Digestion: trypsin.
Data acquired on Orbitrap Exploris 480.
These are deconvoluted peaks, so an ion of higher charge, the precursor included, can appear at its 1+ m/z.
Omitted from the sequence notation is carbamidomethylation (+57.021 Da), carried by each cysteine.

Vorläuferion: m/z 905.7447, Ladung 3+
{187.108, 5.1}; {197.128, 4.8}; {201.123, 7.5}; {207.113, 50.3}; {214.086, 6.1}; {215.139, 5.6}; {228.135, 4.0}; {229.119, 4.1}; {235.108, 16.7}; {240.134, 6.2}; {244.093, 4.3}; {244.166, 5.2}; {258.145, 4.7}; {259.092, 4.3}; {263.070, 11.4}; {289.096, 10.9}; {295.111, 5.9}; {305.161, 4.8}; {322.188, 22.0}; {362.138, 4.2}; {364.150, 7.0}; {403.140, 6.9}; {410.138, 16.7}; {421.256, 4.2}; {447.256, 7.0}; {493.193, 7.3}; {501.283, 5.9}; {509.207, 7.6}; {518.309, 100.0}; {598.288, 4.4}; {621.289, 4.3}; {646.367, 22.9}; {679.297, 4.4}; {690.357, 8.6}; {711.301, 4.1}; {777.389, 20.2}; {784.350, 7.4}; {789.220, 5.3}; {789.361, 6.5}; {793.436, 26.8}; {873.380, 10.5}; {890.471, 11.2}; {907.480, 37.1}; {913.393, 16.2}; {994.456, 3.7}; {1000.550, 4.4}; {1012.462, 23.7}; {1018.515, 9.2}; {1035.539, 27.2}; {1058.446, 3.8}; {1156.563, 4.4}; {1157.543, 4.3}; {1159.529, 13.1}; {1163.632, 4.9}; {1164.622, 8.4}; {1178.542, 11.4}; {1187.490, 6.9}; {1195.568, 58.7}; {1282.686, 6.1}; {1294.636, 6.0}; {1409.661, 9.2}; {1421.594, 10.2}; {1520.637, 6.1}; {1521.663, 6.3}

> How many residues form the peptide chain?
The peptide has 21 residues.

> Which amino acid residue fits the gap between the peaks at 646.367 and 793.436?
The gap amounts to 147.069; the matching residue is phenylalanine (F) at residue mass 147.068.

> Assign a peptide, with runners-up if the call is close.
1. SFEEKYEVFM[+15.9949]DVCQNFQPVFR	very high

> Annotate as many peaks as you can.
197.128 = internal-PV; 201.123 = internal-EV-CO; 207.113 = a2; 229.119 = internal-EV; 235.108 = b2; 240.134 = internal-EK-H2O; 258.145 = internal-EK; 259.092 = internal-EE; 263.070 = internal-M[+15.9949]D; 289.096 = internal-CQ; 295.111 = internal-FM[+15.9949]; 305.161 = y2-NH3; 322.188 = y2; 362.138 = internal-M[+15.9949]DV; 364.150 = b3; 403.140 = internal-CQN; 410.138 = internal-FM[+15.9949]D; 421.256 = y3; 493.193 = b4; 501.283 = y4-NH3; 509.207 = internal-VFM[+15.9949]D; 518.309 = y4; 598.288 = y9^2+; 621.289 = b5; 646.367 = y5; 711.301 = b11^2+; 784.350 = b6; 793.436 = y6; 907.480 = y7; 913.393 = b7; 994.456 = b8-H2O; 1012.462 = b8; 1018.515 = y8-NH3; 1035.539 = y8; 1159.529 = b9; 1178.542 = y9-NH3; 1195.568 = y9; 1294.636 = y10; 1409.661 = y11; 1421.594 = b11

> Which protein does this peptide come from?
Serine-protein kinase ATM (ATM, Q13315), residues 2812 to 2832.

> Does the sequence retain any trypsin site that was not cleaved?
1 found, after K5.